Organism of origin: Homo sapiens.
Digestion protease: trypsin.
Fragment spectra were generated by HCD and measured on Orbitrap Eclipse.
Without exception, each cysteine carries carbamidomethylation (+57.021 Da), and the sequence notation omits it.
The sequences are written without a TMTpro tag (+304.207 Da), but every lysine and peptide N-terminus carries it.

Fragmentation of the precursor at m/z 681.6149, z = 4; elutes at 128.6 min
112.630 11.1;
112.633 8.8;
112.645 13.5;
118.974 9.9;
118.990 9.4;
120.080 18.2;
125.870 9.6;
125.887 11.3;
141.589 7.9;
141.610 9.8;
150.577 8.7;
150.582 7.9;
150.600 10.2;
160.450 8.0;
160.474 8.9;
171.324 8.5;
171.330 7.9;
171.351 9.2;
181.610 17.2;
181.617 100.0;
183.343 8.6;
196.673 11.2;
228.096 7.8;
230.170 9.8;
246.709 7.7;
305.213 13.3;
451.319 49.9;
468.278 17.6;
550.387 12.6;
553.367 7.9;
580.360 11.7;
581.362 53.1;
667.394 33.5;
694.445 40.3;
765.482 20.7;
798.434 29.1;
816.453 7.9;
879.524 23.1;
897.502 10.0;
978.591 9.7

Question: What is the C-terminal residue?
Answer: Lysine (K).

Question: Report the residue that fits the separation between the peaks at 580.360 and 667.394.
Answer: The gap equals 87.034 and corresponds to serine (S), which has a residue mass of 87.032.

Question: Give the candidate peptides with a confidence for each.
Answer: YILANVGDQFCQLVMSEK (high, 99%)

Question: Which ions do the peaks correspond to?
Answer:
y1 +K: 451.319
y2 +E: 580.360
y3 +S: 667.394
y4 +M: 798.434
y5 +V: 897.502
b1 +Y: 468.278
b2 +I: 581.362
b3 +L: 694.445
b4 +A: 765.482
b5 +N: 879.524
b6 +V: 978.591
a2: 553.367
Imm-F: 120.080
tag ion: 305.213

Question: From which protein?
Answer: Lysine-specific demethylase 3B (KDM3B, Q7LBC6), residues 989 to 1006.

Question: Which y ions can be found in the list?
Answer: y1, y2, y3, y4 and y5.